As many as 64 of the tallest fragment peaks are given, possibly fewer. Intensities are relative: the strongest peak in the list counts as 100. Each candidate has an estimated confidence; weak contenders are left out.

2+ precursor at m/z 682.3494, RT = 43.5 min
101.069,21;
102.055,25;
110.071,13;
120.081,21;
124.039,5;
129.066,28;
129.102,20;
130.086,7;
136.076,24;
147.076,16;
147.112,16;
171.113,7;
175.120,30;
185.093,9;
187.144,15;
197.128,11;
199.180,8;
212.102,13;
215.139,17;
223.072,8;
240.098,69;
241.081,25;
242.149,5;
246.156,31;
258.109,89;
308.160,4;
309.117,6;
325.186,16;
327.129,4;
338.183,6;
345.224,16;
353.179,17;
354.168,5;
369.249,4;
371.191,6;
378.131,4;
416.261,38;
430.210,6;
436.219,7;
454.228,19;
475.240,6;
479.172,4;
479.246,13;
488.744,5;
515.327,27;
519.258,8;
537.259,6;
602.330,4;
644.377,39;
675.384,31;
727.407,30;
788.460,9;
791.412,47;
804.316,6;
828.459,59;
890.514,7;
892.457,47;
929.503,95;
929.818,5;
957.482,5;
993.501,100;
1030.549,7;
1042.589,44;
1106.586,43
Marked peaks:
993.501	y9
929.503	y9-CH4SO
258.109	b2
240.098	b2-H2O
828.459	y8-CH4SO
892.457	y8
791.412	y7
1042.589	y10-CH4SO
1106.586	y10
644.377	y6
416.261	y4
246.156	y2
727.407	y7-CH4SO
175.120	y1
515.327	y5
241.081	b2-NH3
102.055	a1
101.069	Q immonium
454.228	b4-H2O
353.179	b3-H2O
215.139	int IT
345.224	y3
187.144	int IT-CO
197.128	int IT-H2O
171.113	int VA
371.191	b3
242.149	int QI
354.168	b3-NH3
488.744	y9-NH3++
378.131	int TM(ox)E
Rank 1: EQITTM(ox)EVAVAR
ID confidence: 99%
Chemical formula: C56H98N16O21S | Calculated mass: 1362.6813 Da | Mass error: +2.1 ppm | Matched intensity: 74% | Bond coverage: 10 of 11 | Taxon: Sordaria macrospora | Measured neutral mass: 1362.684 Da

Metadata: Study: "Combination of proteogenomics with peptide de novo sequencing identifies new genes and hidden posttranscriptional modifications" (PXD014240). Sampled organism(s): Sordaria macrospora. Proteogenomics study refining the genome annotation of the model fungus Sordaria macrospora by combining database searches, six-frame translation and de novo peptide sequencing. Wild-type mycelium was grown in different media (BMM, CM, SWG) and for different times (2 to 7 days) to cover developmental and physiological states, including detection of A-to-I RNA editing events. Sample conditions: strain: R19027 (wild type); genotype: wild type; genome: PRJNA391581; material: mycelium; time: 7 days; medium: BMM liquid medium; method: trypsin digestion, pH 8. Cleaved with trypsin.